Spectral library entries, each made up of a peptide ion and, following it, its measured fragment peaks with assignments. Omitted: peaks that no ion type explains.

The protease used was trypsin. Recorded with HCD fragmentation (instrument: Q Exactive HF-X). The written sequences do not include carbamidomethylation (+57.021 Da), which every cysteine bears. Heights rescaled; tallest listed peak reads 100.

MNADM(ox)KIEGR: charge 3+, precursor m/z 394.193
<peaks>
102.057 (int. 34) "immonium E"
104.055 (int. 100) "immonium M"
158.095 (int. 24) "y1-NH3"
175.122 (int. 33) "y1"
232.145 (int. 32) "y2"
246.094 (int. 15) "b2"
343.210 (int. 20) "y6-CH4SO²⁺"
361.186 (int. 42) "y3"
375.208 (int. 32) "y6²⁺"
436.242 (int. 19) "y8-CH4SO²⁺"
468.238 (int. 25) "y8²⁺"
474.274 (int. 34) "y4"
516.745 (int. 21) "y9-NH3²⁺"
525.266 (int. 31) "y9²⁺"
602.366 (int. 25) "y5"
</peaks>
Est. probability: 99%

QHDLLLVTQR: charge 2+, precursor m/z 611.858
<peaks>
101.073 (int. 8) "a1"
110.073 (int. 20) "immonium H"
158.095 (int. 6) "y1-NH3"
175.121 (int. 32) "y1"
248.118 (int. 35) "b2-H2O"
249.101 (int. 50) "b2-NH3"
253.097 (int. 6) "int HD"
266.128 (int. 12) "b2"
363.146 (int. 15) "b3-H2O"
364.130 (int. 59) "b3-NH3"
381.158 (int. 7) "b3"
387.204 (int. 6) "y3-NH3"
404.231 (int. 33) "y3"
476.229 (int. 8) "b4-H2O"
477.216 (int. 46) "b4-NH3"
503.302 (int. 35) "y4"
547.827 (int. 16) "y9²⁺"
589.317 (int. 7) "b5-H2O"
590.302 (int. 22) "b5-NH3"
602.851 (int. 100) "prec-H2O²⁺"
616.386 (int. 66) "y5"
703.388 (int. 6) "b6-NH3"
729.472 (int. 51) "y6"
842.557 (int. 35) "y7"
957.588 (int. 78) "y8"
</peaks>
Est. probability: 99%

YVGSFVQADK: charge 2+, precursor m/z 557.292
<peaks>
120.083 (int. 9) "immonium F"
129.104 (int. 48) "y1-H2O"
130.088 (int. 37) "y1-NH3"
136.078 (int. 100) "immonium Y"
147.115 (int. 68) "y1"
235.147 (int. 99) "a2"
263.143 (int. 17) "b2"
274.123 (int. 6) "int GSF-H2O"
292.132 (int. 5) "int GSF"
333.181 (int. 11) "y3"
391.204 (int. 6) "int VGSF"
444.217 (int. 6) "y4-NH3"
461.242 (int. 10) "y4"
560.312 (int. 9) "y5"
707.383 (int. 7) "y6"
794.414 (int. 7) "y7"
851.437 (int. 73) "y8"
950.507 (int. 8) "y9"
</peaks>
Est. probability: 99%

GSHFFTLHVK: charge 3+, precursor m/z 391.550
<peaks>
110.073 (int. 61) "immonium H"
120.083 (int. 100) "immonium F"
129.104 (int. 30) "y1-H2O"
130.088 (int. 21) "y1-NH3"
147.115 (int. 58) "y1"
192.127 (int. 13) "y3²⁺"
246.185 (int. 15) "y2"
264.113 (int. 7) "b3-H2O"
282.124 (int. 12) "b3"
343.533 (int. 11) "y8³⁺"
350.225 (int. 7) "int LHV"
352.204 (int. 9) "int TLH"
383.246 (int. 23) "y3"
429.193 (int. 8) "b4"
496.330 (int. 13) "y4"
504.763 (int. 21) "b9-H2O²⁺"
576.263 (int. 6) "b5"
597.383 (int. 13) "y5"
659.308 (int. 6) "b6-H2O"
</peaks>
Est. probability: 99%

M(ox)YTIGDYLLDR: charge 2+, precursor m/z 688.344
<peaks>
136.078 (int. 16) "immonium Y"
175.122 (int. 44) "y1"
247.111 (int. 28) "b2-CH4SO"
283.115 (int. 100) "a2"
290.150 (int. 9) "y2"
311.110 (int. 84) "b2"
348.160 (int. 13) "b3-CH4SO"
394.149 (int. 42) "b3-H2O"
403.237 (int. 11) "y3"
412.159 (int. 37) "b3"
516.322 (int. 10) "y4"
656.344 (int. 9) "prec-CH4SO²⁺"
679.390 (int. 37) "y5"
679.829 (int. 6) "prec-NH3²⁺"
794.414 (int. 12) "y6"
851.438 (int. 99) "y7"
964.523 (int. 55) "y8"
1047.567 (int. 9) "y9-H2O"
1065.572 (int. 69) "y9"
1228.641 (int. 8) "y10"
</peaks>
Est. probability: 99%